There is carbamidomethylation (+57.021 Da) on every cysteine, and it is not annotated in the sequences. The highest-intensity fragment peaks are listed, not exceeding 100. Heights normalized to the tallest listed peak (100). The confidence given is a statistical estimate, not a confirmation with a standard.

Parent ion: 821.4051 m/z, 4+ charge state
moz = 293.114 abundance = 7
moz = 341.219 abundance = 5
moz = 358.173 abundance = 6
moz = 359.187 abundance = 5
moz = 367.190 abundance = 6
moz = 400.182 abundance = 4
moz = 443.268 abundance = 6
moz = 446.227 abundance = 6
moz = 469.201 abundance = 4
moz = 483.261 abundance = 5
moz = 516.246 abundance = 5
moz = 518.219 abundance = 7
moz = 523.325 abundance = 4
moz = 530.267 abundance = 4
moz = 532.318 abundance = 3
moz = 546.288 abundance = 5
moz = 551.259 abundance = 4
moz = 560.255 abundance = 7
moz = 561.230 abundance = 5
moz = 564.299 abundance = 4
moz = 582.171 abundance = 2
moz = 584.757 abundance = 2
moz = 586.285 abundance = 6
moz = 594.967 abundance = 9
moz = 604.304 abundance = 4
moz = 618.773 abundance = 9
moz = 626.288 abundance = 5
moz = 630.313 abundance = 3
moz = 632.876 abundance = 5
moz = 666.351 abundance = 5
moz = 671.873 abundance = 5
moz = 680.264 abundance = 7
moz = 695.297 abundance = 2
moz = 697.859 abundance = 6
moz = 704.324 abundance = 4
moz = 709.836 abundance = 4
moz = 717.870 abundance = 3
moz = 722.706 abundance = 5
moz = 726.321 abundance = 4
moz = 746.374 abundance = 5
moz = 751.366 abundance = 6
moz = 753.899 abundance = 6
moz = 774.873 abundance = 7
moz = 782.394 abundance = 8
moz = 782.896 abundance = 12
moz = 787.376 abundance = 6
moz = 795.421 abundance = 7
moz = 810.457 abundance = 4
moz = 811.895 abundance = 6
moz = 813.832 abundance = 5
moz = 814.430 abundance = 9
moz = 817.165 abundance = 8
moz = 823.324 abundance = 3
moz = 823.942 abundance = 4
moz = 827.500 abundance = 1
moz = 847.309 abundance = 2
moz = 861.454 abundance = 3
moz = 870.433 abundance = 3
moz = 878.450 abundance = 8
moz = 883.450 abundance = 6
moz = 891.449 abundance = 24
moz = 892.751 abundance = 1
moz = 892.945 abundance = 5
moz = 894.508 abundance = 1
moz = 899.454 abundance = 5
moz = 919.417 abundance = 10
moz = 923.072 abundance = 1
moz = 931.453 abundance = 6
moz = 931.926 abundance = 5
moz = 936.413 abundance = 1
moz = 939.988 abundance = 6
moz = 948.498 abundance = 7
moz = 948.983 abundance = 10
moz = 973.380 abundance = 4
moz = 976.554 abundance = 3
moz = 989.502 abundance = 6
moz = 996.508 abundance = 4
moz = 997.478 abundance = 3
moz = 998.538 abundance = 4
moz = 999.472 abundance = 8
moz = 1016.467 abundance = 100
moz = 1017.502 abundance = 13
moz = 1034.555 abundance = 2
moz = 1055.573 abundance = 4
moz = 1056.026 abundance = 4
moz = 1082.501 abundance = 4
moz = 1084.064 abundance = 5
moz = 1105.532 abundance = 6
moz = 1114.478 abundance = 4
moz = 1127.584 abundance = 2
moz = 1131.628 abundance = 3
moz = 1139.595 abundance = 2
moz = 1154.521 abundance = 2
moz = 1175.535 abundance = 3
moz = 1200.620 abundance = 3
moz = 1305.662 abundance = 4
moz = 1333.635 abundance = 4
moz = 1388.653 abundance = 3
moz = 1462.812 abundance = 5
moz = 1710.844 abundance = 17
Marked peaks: y4 at 530.267, y6 at 704.324, y9 at 919.417, y10 at 1016.467, y14 at 1388.653, y15(2+) at 751.366, b5 at 626.288, b8 at 996.508, b14(2+) at 782.394, b15 at 1710.844, b16(2+) at 891.449, b20(3+) at 722.706, b26(2+) at 1333.635, y7-18 at 787.376, int(DNK) at 358.173, int(PGGTS) at 400.182, b14(2+)+i at 782.896
Sequence: AYLYDNKKPEAAAQFALVN(+0.98)GTPGGTSSYGYK - 75%; another sequence or form - 25%
Measured neutral mass: 3281.591 Da

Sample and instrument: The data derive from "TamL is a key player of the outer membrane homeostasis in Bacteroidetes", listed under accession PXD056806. Species: Flavobacterium johnsoniae. The sample: medium: CYE medium. The peptides come from proteins digested with trypsin. Run on timsTOF Pro.